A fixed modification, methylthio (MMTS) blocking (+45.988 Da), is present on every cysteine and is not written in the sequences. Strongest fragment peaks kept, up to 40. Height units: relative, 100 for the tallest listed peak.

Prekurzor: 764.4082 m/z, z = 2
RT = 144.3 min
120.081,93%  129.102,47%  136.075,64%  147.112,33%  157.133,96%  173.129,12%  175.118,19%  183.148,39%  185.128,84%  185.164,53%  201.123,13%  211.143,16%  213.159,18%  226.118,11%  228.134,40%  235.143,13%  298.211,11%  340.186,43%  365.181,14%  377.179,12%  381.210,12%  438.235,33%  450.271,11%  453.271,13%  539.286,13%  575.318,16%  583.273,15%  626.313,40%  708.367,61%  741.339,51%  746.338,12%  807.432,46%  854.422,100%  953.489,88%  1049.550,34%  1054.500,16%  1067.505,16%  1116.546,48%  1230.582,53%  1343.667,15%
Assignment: ALINYVLDSTGYAK
Confidence in the match: very strong, 99%
Elemental formula: C70H110N16O22
Calculated monoisotopic mass: 1526.7981 Da
Precursor mass error: +2.5 ppm
Explained intensity: 66%
Bond coverage: 11 of 13
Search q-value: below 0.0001
Source protein: Sterol esterase 2 (YEH2, Q07950)
Location: 267-280
Taxon: Saccharomyces cerevisiae
Precursor neutral mass: 1526.802 Da
Stretches of unproven order: A1-L2, Y12-A13
Annotation: 147.112 is y1 +K | 381.210 is y3 +YA | 438.235 is y4 +G | 539.286 is y5 +T | 626.313 is y6 +S | 741.339 is y7 +D | 854.422 is y8 +L | 953.489 is y9 +V | 1116.546 is y10 +Y | 1230.582 is y11 +N | 1343.667 is y12 +I | 185.128 is b2 +AL | 298.211 is b3 +I | 575.318 is b5 +NY | 129.102 is y1-H2O | 201.123 is y2-NH3 | 157.133 is a2 | 185.164 is internal VL-CO | 213.159 is internal VL | 228.134 is internal IN | 377.179 is internal NYV | 136.075 is immonium Y

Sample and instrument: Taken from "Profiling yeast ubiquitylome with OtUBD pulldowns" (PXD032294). The sample derives from Saccharomyces cerevisiae. Sample conditions: material: whole cell lysate, affinity pulldown eluate; medium: YPD; time: mid-exponential phase. Enzyme: trypsin. Acquired on Q Exactive.